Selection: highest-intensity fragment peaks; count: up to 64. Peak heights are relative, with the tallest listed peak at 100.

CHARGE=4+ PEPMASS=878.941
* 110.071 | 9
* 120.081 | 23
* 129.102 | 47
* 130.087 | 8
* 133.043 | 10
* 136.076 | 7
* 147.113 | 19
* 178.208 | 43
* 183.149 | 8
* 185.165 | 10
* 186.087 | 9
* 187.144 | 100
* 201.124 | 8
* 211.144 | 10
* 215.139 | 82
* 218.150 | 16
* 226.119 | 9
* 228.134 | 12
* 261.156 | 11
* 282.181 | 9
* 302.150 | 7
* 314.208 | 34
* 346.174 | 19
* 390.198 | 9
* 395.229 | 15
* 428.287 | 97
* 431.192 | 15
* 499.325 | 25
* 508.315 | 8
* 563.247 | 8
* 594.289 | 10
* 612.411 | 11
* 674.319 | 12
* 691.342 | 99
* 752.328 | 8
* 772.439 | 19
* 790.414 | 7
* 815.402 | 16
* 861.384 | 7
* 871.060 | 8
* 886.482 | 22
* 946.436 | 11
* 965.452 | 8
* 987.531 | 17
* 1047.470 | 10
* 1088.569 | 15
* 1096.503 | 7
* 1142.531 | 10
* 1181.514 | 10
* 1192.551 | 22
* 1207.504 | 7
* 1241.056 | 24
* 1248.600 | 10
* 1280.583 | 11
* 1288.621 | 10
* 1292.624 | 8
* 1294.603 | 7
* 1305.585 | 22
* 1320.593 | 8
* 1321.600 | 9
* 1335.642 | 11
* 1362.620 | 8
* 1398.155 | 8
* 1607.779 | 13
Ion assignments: -
Possible identities: unassigned
Observed mass: 3511.735 Da

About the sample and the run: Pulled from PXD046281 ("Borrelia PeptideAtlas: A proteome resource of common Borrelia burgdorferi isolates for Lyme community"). The sample under study is from Borreliella burgdorferi. Experimental condition: run type: fraction series; strain: B31-5A4; extract: total proteome, high pH reversed-phase fractionation; fraction: fraction 7.